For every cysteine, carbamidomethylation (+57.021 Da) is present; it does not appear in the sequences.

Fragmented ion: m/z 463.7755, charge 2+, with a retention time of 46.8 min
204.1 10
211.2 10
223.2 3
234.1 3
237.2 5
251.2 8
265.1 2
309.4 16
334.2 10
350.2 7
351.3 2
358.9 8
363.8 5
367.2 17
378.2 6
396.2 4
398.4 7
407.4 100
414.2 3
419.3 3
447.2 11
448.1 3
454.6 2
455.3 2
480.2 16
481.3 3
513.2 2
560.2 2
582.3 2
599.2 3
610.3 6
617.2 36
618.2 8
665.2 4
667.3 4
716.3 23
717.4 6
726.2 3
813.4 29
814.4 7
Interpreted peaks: y2+ +GK at 204.1; y3+ +Y at 367.2; y4+ +L at 480.2; y5+ +H at 617.2; y5++ at 309.4; y6+ +V at 716.3; y7+ +P at 813.4; y7++ at 407.4; b2+ +LP at 211.2; b4+ +VH at 447.2; b5+ +L at 560.2; y5-H2O+ at 599.2; a4+ at 419.3; b4+ 13C at 448.1; y4+ 13C at 481.3; y5+ 13C at 618.2; y6+ 13C at 717.4; y7+ 13C at 814.4
Candidate: LPVHLYGK (99%)
Mods: none | Formula: C45H71N11O10 | Matched intensity: 75% | Bond coverage: 6 of 7 | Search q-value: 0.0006 | From protein: 3-oxo-glucose-6-phosphate:glutamate aminotransferase (ntdA, O07566) | Neutral mass: 925.536 Da

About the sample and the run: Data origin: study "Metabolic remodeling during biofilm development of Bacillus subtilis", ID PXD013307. Sample from Bacillus subtilis subsp. subtilis NCIB 3610 = ATCC 6051 = DSM 10. The sample: strain: NCIB 3610; material: pellicle biofilm cells; time: 28 h. Protease: trypsin. Fragmentation was done with HCD. Low-resolution MS/MS; allow 0.5 m/z on fragment masses.